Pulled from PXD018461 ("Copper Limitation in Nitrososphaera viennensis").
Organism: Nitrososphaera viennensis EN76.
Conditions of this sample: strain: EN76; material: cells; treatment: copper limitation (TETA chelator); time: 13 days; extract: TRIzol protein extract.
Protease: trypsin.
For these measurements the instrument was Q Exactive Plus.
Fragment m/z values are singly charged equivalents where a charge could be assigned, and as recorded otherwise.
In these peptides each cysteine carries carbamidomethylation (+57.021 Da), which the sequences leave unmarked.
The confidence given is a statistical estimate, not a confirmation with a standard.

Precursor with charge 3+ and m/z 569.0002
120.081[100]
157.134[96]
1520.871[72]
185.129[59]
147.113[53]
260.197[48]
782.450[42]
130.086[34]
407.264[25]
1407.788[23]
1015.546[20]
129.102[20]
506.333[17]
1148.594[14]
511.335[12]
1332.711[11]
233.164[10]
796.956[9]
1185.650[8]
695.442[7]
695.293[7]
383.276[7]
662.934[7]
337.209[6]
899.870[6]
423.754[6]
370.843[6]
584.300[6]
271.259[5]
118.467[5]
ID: LAILRQPMFEVFIK (99%)
Theoretical neutral mass: 1703.9797 Da | Protein: Uncharacterized protein (NVIE_005330, A0A060HDC1) | Protein's organism: Nitrososphaera viennensis | Order not fixed by the main ion series: L1-A2, L4-M8, F9-E10
Peak assignments: 147.113 (y1), 260.197 (y2), 407.264 (y3), 506.333 (y4), 782.450 (y6), 1407.788 (y11), 1520.871 (y12), 185.129 (b2), 129.102 (y1-H2O), 130.086 (y1-NH3), 157.134 (a2), 383.276 (internal-ILR), 511.335 (internal-ILRQ), 120.081 (imm. F)